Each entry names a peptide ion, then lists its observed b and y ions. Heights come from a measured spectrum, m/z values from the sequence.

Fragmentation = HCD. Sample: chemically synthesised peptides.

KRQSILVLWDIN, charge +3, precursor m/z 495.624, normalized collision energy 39
133.061 999 y1
246.145 57 y2
307.193 48 b5^2
363.735 124 b6^2
413.262 140 b3
413.269 140 b7^2
469.811 87 b8^2
562.851 53 b9^2
613.378 76 b5
620.364 122 b10^2
726.462 242 b6
825.531 281 b7
938.615 159 b8
1239.721 96 b10

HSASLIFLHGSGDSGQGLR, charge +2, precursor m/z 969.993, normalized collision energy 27
175.119 190 y1
496.251 347 b5
609.336 670 b6
617.337 557 y6
756.404 357 b7
857.947 380 y17^2
869.488 551 b8
876.417 241 y9
901.463 418 y18^2
933.438 775 y10
1006.547 431 b9
1070.497 875 y11
1183.581 375 y12
1322.649 229 b13
1330.650 999 y13
1443.734 214 y14

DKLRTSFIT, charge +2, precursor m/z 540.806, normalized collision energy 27
120.066 292 y1
233.150 149 y2
244.129 41 b2
307.685 2 b5^2
351.201 11 b6^2
357.213 19 b3
380.218 7 y3
424.735 423 b7^2
481.277 999 b8^2
483.293 86 y8^2
513.314 34 b4
568.298 3 y5
614.362 15 b5
701.394 36 b6
724.399 34 y6
837.483 94 y7
848.462 422 b7
961.547 194 b8

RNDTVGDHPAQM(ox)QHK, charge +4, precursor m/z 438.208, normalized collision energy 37
147.113 106 y1
193.593 17 b3^2
271.151 288 b2
284.172 117 y2
386.178 999 b3
412.230 18 y3
428.211 92 y7^2
448.204 28 b8^2
487.226 664 b4
496.731 61 b9^2
496.740 61 y8^2
559.266 28 y4
582.764 90 y10^2
740.336 27 y13^2
758.343 143 b7
855.414 257 y7
895.402 29 b8

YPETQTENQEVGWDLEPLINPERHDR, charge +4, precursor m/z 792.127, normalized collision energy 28
175.119 132 y1
261.123 18 b2
290.146 9 y2
390.166 35 b3
405.204 12 y6^2
427.205 13 y3
462.226 13 y7^2
491.214 53 b4
518.768 7 y8^2
575.310 7 y9^2
583.306 19 y4
597.304 26 y14^3
619.272 112 b5
623.836 757 y10^2
649.334 22 y16^3
688.357 281 y11^2
720.320 66 b6
735.035 8 y18^3
744.900 423 y12^2
773.049 8 y19^3
802.413 643 y13^2
849.362 120 b7
895.453 277 y14^2
923.963 999 y15^2
963.405 66 b8
973.498 283 y16^2
1038.019 72 y17^2
1091.464 72 b9
1220.507 182 b10
1319.575 54 b11
1376.596 62 b12

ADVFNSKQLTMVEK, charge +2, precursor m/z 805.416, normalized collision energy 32
147.113 789 y1
187.071 119 b2
276.155 738 y2
286.140 983 b3
375.224 509 y3
506.264 418 y4
552.788 150 b10^2
589.316 110 y10^2
607.312 469 y5
662.850 670 y11^2
712.384 999 y12^2
720.396 164 y6
762.378 115 b7
848.455 681 y7
890.437 120 b8
976.550 451 y8
1063.582 621 y9
1177.625 715 y10
1235.609 195 b11
1324.693 387 y11

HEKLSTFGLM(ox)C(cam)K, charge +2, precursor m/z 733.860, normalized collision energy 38
147.113 146 y1
267.109 999 b2
307.143 434 y2
395.204 92 b3
454.179 200 y3
508.288 79 b4
567.263 39 y4
595.320 30 b5
624.284 158 y5
771.353 72 y6
843.436 62 b7
872.400 44 y7
900.457 51 b8
959.432 136 y8
1013.541 60 b9
1072.517 71 y9
1200.612 102 y10

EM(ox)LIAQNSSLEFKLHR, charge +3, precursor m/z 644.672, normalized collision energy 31
175.119 269 y1
277.085 243 b2
312.178 86 y2
390.169 165 b3
425.262 48 y3
553.357 71 y4
558.812 157 y9^2
615.833 267 y10^2
679.862 207 y11^2
700.425 148 y5
715.381 999 y12^2
771.923 375 y13^2
828.465 284 y14^2
829.468 269 y6
942.552 145 y7
1029.584 173 y8
1116.616 84 y9
1230.659 158 y10

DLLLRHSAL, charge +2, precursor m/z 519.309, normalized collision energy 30
132.102 130 y1
203.139 110 y2
229.118 690 b2
290.171 71 y3
342.202 199 b3
348.711 86 y6^2
374.727 240 b6^2
405.253 551 y7^2
418.243 802 b7^2
427.230 109 y4
453.761 507 b8^2
455.286 27 b4
461.795 345 y8^2
583.331 440 y5
611.388 224 b5
696.415 999 y6
748.446 275 b6
809.499 866 y7
835.478 99 b7
906.516 75 b8

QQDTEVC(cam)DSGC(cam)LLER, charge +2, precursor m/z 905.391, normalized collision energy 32
175.119 158 y1
257.124 87 b2
304.162 107 y2
372.151 14 b3
417.246 100 y3
473.199 10 b4
530.330 56 y4
555.239 13 y9^2
602.242 28 b5
690.360 29 y5
701.310 15 b6
747.382 155 y6
834.414 460 y7
949.441 304 y8
1109.471 999 y9
1208.540 544 y10
1337.582 247 y11
1438.630 159 y12
1553.657 267 y13

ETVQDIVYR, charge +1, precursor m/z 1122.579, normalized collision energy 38
175.119 602 y1
231.098 190 b2
330.166 97 b3
338.182 192 y2
437.251 146 y3
458.225 62 b4
550.335 999 y4
573.251 377 b5
665.362 87 y5
686.336 45 b6
793.420 36 y6
892.489 29 y7
993.536 78 y8

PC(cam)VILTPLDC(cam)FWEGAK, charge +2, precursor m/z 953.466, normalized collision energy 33
147.113 28 y1
218.150 18 y2
258.091 832 b2
275.171 73 y3
357.159 999 b3
404.214 60 y4
470.243 433 b4
583.327 102 b5
590.293 136 y5
684.375 42 b6
737.362 66 y6
897.392 135 y7
1012.419 59 y8
1125.503 29 y9
1222.556 472 y10
1323.604 244 y11
1436.688 162 y12
1549.772 72 y13
1648.840 35 y14

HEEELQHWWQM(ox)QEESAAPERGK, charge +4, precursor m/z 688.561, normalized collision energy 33
147.113 193 y1
267.109 117 b2
293.669 320 y5^2
329.188 132 y6^2
408.222 98 y8^2
452.201 94 b7^2
517.554 100 b11^3
545.241 196 b8^2
586.331 999 y5
638.278 296 b5
638.281 296 b9^2
657.368 497 y6
702.310 327 b10^2
728.405 355 y7
766.337 160 b6
775.828 342 b11^2
815.437 473 y8
839.857 195 b12^2
903.396 164 b7
944.480 332 y9
968.900 102 b14^2
1403.613 89 b10